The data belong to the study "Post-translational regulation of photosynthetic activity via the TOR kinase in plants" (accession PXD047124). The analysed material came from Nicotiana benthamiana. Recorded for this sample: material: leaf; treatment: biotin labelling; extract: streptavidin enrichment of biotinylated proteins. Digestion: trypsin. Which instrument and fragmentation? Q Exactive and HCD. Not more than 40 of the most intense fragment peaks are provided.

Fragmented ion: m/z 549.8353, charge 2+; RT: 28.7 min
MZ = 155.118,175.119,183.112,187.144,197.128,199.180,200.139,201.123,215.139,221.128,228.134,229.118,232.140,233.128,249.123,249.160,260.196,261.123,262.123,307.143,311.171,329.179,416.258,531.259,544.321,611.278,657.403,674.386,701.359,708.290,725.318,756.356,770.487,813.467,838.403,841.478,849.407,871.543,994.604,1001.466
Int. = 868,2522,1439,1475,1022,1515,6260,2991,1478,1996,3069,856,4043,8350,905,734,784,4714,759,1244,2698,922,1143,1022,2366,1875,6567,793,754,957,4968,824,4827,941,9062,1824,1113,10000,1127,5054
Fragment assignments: 871.543 -> y7 | 657.403 -> y5 | 200.139 -> a2 | 770.487 -> y6 | 228.134 -> b2 | 311.171 -> b3-H2O | 175.119 -> y1 | 329.179 -> b3
Possible sequences:
1) INTIKKEPR (highly likely, 95%)
Elemental formula: C48H87N15O14
Mass error: +0.3 ppm
Matched intensity: 35%
Bonds covered: 4 of 8
Precursor neutral mass: 1097.656 Da
Stretches of unproven order: I1-N2, K5-P8